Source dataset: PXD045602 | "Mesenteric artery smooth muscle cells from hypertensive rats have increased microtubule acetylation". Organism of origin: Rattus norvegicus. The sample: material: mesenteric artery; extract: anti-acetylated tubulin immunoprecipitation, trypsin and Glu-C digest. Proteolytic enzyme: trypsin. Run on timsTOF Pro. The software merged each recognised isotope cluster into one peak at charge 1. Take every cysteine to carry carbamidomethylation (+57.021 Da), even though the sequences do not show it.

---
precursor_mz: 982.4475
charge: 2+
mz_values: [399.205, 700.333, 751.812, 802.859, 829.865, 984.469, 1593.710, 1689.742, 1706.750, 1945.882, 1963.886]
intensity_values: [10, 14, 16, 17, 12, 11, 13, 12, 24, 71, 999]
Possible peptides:
- EKWQQGNTFTCSVLHE: 0.60
Neutral mass: 1962.880 Da
Fragment annotation: {"y14": 1706.750, "b5": 700.333, "y13-H2O^2": 751.812, "y14-NH3": 1689.742, "precursor": 1963.886}